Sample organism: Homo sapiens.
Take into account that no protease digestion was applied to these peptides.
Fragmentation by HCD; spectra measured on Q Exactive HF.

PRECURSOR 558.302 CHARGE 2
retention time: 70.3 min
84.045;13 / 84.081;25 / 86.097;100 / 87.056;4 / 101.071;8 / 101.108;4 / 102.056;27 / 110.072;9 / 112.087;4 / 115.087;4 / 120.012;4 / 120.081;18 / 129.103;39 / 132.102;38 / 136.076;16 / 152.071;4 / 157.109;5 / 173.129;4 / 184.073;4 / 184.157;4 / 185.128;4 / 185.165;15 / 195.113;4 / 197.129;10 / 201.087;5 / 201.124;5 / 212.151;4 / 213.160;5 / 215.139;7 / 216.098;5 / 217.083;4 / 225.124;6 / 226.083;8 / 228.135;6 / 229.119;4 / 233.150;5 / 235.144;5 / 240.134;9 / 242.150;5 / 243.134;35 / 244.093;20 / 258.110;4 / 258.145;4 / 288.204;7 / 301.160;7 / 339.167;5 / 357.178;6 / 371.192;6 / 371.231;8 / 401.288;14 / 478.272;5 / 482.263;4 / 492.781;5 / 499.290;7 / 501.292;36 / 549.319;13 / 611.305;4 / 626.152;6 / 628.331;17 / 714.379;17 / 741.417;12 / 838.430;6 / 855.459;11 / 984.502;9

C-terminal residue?
Leucine or isoleucine, symbol L/I.

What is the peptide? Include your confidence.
{"KELQELNEL": 0.99}

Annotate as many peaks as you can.
86.097 -> imm. L/I, 132.102 -> y1, 243.134 -> y2-18, 102.056 -> imm. E, 84.081 -> imm. K-17, 628.331 -> b5, 84.045 -> imm. E-18, 741.417 -> b6, 855.459 -> b7, 984.502 -> b8, 240.134 -> b2-18, 371.231 -> b3, 101.071 -> imm. Q, 499.290 -> b4, 357.178 -> y3-18, 838.430 -> b7-17, 371.192 -> internal ELQ, 258.145 -> b2, 611.305 -> b5-17, 87.056 -> imm. N, 101.108 -> a1, 482.263 -> b4-17

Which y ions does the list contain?
y1.